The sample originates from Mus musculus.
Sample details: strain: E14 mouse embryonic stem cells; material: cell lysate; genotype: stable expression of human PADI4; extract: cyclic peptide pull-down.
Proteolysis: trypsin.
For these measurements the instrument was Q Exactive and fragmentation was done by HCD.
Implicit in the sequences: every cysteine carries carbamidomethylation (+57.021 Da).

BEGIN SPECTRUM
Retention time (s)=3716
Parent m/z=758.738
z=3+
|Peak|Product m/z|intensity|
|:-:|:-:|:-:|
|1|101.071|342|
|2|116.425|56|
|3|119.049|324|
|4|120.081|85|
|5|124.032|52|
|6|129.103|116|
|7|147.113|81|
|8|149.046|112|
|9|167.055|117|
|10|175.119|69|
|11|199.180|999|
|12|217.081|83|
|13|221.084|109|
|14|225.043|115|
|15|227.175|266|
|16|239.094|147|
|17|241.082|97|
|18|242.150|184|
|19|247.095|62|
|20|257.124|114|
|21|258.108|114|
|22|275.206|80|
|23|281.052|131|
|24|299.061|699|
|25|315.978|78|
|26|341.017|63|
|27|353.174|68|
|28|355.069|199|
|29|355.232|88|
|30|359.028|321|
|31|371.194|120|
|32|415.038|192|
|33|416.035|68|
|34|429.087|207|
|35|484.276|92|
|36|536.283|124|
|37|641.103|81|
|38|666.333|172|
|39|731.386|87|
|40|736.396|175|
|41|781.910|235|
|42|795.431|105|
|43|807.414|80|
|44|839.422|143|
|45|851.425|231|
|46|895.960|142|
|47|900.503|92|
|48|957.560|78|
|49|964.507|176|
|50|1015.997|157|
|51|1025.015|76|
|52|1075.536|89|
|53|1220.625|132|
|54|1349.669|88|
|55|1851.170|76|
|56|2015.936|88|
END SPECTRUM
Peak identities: 147.113 -> y1 +K, 275.206 -> y2 +K, 536.283 -> y4 +NM(ox), 736.396 -> y6 +SL, 851.425 -> y7 +D, 964.507 -> y8 +L, 1220.625 -> y10 +QQ, 731.386 -> y12^2 +LQ, 781.910 -> y13^2 +T, 839.422 -> y14^2 +D, 895.960 -> y15^2 +L, 227.175 -> b2 +LL, 355.232 -> b3 +Q, 484.276 -> b4 +E, 129.103 -> y1-18, 1075.536 -> y9-17, 666.333 -> y11-17^2, 1015.997 -> y17-17^2, 199.180 -> a2, 217.081 -> int. DT, 242.150 -> int. LQ, 257.124 -> int. QQ, 258.108 -> int. QE, 101.071 -> Imm-Q
Proposed sequence: LLQELDTLQQQLDSLNM(ox)KK [very strong]
Formula: C97H168N26O34S | Monoisotopic mass: 2273.1937 Da | Intensity explained: 51% | Backbone bonds with an ion: 13 of 18 | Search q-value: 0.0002 | Protein's organism: Mus musculus | Residues the ladder does not order: L8-Q9, S14-L15, N16-M17